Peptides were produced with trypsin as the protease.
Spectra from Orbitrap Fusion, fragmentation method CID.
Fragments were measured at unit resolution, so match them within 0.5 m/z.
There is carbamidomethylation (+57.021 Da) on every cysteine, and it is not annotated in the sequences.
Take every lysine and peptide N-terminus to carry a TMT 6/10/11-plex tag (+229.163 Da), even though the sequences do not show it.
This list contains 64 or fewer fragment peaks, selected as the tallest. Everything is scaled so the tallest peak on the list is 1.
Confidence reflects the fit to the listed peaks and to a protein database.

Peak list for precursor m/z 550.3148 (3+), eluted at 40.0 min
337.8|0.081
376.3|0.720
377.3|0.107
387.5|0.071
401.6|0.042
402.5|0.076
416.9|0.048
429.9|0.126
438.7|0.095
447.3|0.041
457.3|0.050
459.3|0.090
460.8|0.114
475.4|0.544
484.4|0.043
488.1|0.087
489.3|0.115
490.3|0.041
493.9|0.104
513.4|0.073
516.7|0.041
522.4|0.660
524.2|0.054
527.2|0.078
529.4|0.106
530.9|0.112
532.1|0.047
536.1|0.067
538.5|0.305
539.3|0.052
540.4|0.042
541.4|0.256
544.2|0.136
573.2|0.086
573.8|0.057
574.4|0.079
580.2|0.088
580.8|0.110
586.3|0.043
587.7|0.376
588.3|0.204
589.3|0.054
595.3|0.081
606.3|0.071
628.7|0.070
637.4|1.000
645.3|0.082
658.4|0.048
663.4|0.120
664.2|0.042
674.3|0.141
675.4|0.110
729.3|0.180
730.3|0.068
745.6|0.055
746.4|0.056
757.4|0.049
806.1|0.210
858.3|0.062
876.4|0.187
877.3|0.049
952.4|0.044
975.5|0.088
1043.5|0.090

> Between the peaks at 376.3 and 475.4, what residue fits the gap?
Observed difference: 99.1. Matching residue: valine (V). Residue mass: 99.1.

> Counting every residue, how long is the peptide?
Residues: 10.

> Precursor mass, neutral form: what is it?
The value is 1647.923 Da, the product of (m/z − 1.00728) and 3.

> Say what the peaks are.
637.4	b9++
376.3	y1
522.4	b7++
475.4	y2
587.7	b8++
729.3	b4
429.9	b5++
663.4	y4
460.8	y6++
377.3	y1 isotope
493.9	b6++
1043.5	b7
606.3	y3
730.3	b4 isotope
457.3	y2-H2O
658.4	b3
664.2	y4 isotope

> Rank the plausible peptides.
EWLAEQGMVK
P(correct): 0.99